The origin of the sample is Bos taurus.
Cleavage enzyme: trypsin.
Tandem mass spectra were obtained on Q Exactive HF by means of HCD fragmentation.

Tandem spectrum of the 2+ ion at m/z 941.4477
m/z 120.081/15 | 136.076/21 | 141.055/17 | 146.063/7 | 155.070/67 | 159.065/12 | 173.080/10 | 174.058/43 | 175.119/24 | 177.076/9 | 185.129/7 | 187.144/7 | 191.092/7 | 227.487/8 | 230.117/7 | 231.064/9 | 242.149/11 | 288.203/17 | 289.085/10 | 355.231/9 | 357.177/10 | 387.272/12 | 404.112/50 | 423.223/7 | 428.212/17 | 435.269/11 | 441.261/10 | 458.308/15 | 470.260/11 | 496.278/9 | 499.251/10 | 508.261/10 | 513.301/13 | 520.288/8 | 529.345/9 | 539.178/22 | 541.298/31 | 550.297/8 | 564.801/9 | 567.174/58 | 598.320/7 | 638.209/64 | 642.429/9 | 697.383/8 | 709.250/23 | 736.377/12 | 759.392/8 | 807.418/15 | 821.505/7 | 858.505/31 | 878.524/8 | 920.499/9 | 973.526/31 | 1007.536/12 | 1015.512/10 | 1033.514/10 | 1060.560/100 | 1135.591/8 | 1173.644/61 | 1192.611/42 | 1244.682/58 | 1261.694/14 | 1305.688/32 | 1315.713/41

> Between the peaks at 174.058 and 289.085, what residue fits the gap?
A residue mass of 115.027, that of aspartate (D), matches the observed gap of 115.027.

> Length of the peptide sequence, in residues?
17 residues long.

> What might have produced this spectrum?
- [+42.0106]-MDDYAALSDSELAAVLR, probability 99%

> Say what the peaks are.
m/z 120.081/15 ? | 136.076/21 immonium Y | 141.055/17 ? | 146.063/7 a1 | 155.070/67 ? | 159.065/12 ? | 173.080/10 ? | 174.058/43 b1 | 175.119/24 y1 | 177.076/9 ? | 185.129/7 AL internal | 187.144/7 ? | 191.092/7 ? | 227.487/8 ? | 230.117/7 ? | 231.064/9 ? | 242.149/11 AAV internal | 288.203/17 y2 | 289.085/10 b2 | 355.231/9 LAAV internal | 357.177/10 ? | 387.272/12 y3 | 404.112/50 b3 | 423.223/7 ? | 428.212/17 ? | 435.269/11 ? | 441.261/10 ? | 458.308/15 y4 | 470.260/11 ? | 496.278/9 ? | 499.251/10 ? | 508.261/10 ? | 513.301/13 ? | 520.288/8 ? | 529.345/9 y5 | 539.178/22 a4 | 541.298/31 ? | 550.297/8 ? | 564.801/9 ? | 567.174/58 b4 | 598.320/7 ? | 638.209/64 b5 | 642.429/9 y6 | 697.383/8 ? | 709.250/23 b6 | 736.377/12 ? | 759.392/8 ? | 807.418/15 ? | 821.505/7 ? | 858.505/31 y8 | 878.524/8 ? | 920.499/9 ? | 973.526/31 y9 | 1007.536/12 ? | 1015.512/10 ? | 1033.514/10 ? | 1060.560/100 y10 | 1135.591/8 ? | 1173.644/61 y11 | 1192.611/42 ? | 1244.682/58 y12 | 1261.694/14 ? | 1305.688/32 ? | 1315.713/41 y13

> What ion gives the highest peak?
The ion y10 accounts for m/z 1060.560: the last 10 residues (SDSELAAVLR), charge 1+.

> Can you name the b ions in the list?
b1, b2, b3, b4, b5 and b6.

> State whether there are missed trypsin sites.
Missed sites: 0.

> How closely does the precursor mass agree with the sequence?
Error in ppm: -0.9 (calculated m/z 941.4486).